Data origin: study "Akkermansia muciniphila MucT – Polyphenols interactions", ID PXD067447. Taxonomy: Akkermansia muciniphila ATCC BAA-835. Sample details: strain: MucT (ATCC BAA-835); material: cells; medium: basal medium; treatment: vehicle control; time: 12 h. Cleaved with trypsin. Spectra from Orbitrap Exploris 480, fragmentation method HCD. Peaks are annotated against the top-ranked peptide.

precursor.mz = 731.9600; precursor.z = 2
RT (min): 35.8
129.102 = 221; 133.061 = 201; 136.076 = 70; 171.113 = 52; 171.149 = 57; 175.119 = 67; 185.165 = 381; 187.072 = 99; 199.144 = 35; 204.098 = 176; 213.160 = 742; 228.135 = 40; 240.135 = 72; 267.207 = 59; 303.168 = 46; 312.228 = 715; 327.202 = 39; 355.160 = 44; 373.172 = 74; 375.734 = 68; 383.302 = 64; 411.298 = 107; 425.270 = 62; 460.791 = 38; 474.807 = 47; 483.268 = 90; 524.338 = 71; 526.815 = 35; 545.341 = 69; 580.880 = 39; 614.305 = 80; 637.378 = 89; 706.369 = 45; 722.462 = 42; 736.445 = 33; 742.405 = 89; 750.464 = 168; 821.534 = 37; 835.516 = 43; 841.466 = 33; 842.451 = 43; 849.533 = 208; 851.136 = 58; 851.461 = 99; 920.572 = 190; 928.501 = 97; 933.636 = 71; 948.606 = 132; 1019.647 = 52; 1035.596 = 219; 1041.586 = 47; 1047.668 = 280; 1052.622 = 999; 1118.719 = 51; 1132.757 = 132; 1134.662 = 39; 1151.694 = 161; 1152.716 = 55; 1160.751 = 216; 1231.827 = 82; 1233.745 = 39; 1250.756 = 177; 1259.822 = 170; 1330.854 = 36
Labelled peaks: 133.061: y1; 204.098: y2; 303.168: y3; 1052.622: y10; 526.815: y10++; 1151.694: y11; 1250.756: y12; 213.160: b2; 312.228: b3; 411.298: b4; 1047.668: b10; 524.338: b10++; 1160.751: b11; 580.880: b11++; 1259.822: b12; 1330.854: b13; 187.072: y2-NH3; 1035.596: y10-NH3; 1134.662: y11-NH3; 185.165: a2; 383.302: a4; 1132.757: a11; 1231.827: a12; 171.113: VA internal; 171.149: VV-CO internal; 199.144: VV internal; 228.135: NI internal; 327.202: LVN internal; 637.378: PGRLVN internal
Best candidate: VIVVPGRLVNIVAN (0.98)
Mods: none | Monoisotopic mass: 1461.9031 Da | Explained intensity: 67% | Backbone bonds with an ion: 7 of 13 | From protein: Leucine--tRNA ligase (leuS, B2UM29) | Position in protein: 844-857 | Species: Akkermansia muciniphila | Neutral mass: 1461.905 Da | Residues whose order the peaks leave open: V1-I2, P5-N10